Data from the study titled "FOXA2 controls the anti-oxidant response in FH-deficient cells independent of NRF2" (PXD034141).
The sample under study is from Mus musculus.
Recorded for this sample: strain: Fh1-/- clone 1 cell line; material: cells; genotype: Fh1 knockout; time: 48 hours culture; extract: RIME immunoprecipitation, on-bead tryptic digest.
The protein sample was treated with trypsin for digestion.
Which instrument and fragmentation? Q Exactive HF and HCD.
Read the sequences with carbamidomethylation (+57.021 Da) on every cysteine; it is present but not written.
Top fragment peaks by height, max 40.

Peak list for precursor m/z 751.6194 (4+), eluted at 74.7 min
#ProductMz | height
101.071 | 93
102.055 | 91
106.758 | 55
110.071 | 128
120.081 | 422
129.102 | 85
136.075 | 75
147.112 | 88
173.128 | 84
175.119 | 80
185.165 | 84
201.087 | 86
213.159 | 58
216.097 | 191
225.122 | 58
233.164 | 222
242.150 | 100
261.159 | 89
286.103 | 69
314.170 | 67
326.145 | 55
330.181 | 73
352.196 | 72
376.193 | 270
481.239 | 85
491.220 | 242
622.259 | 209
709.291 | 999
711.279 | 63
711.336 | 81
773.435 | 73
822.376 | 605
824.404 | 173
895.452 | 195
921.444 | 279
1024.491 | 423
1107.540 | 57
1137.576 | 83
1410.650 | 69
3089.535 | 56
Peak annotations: {"709.29": "y6", "822.38": "y7", "1024.49": "b9", "921.44": "y8", "376.19": "y3", "491.22": "y4", "622.26": "y5", "895.45": "b8", "216.10": "internal QS", "110.07": "H immonium", "242.15": "internal LQ", "101.07": "Q immonium", "102.06": "E immonium", "201.09": "internal AE", "481.24": "b4", "185.17": "internal VL-CO", "1137.58": "b10", "711.34": "b6", "175.12": "y1", "352.20": "b3", "1410.65": "y13", "314.17": "internal ELA", "213.16": "internal VL", "1107.54": "y10"}
Candidates:
1. TLHETELAELQSQISDTSVVLSMDNSR: 99%
Molecular formula: C124H207N35O49S
Calculated monoisotopic mass: 3002.4503 Da
Precursor mass error: -0.6 ppm
Intensity explained: 73%
Bonds covered: 15 of 26
Stretches of unproven order: T1-H3, T5-E6, L7-A8, Q11-I14, S15-T17, S18-V19, N25-S26